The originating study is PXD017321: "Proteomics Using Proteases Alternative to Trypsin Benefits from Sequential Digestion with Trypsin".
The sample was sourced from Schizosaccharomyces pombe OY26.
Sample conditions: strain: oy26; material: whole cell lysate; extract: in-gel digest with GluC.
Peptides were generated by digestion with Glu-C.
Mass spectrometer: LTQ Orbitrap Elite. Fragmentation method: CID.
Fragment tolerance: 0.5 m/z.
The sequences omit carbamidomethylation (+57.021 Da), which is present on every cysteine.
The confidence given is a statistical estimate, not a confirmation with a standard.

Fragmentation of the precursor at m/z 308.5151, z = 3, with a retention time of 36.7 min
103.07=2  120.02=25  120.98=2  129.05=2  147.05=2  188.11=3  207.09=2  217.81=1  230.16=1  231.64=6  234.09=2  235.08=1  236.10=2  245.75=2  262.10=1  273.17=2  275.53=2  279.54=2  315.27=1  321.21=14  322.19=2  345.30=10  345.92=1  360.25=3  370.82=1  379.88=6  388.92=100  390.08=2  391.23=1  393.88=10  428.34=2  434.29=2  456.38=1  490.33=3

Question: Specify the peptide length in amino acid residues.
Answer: 8 residues long.

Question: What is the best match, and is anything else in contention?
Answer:
#1 FSRVISSK	confident

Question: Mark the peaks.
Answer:
- Imm-F, 120.02
- a2, 207.09
- y3, 321.21
- y6++, 345.30
- y7++, 388.92
- y4, 434.29
- b4, 490.33

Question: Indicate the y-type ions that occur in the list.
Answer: y3, y4, y6 and y7.

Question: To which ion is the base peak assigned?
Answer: m/z: 388.92 | Ion: y7++ | Description: the last 7 residues (SRVISSK), charge 2+

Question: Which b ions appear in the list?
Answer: b4.